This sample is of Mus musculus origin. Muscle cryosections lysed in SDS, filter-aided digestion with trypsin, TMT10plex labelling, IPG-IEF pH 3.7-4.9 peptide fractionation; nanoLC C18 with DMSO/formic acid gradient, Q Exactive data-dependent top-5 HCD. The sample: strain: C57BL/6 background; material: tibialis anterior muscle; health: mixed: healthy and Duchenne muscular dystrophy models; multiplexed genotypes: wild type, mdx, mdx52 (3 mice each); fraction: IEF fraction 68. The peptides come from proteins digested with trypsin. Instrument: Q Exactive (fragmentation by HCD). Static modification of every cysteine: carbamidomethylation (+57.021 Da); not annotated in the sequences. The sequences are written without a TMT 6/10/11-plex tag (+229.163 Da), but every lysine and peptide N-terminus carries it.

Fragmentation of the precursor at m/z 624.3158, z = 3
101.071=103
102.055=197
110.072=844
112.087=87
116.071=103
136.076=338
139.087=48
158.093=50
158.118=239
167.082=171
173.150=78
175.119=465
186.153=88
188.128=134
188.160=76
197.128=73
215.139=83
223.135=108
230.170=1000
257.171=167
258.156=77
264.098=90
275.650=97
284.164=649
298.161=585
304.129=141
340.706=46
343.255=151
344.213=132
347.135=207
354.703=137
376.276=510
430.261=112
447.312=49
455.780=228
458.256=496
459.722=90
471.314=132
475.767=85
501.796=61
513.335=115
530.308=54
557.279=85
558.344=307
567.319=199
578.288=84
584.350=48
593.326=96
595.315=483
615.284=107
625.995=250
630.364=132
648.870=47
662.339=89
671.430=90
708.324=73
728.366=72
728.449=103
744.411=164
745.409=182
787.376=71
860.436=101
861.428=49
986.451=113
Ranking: {"NNHLIEEINNEM(+15.99)R": "probable, 95%"}
From protein: Protein mono-ADP-ribosyltransferase PARP14 (Parp14, Q2EMV9)
Measured neutral mass: 1869.926 Da
Order not shown by the fragments: I5-E6, E7-M12
Peak annotations: 175.119 y1, 344.213 b1, 458.256 b2, 595.315 b3, 298.161 b3++, 354.703 b4++, 475.767 b6++, 158.093 y1-NH3, 258.156 y2-CH4SO, 615.284 y5-CH4SO, 728.366 y6-CH4SO, 986.451 y8-CH4SO, 578.288 b3-NH3, 430.261 a2, 567.319 a3, 102.055 Imm-E, 110.072 Imm-H, 112.087 Imm-R-NH3, 230.170 cleaved tag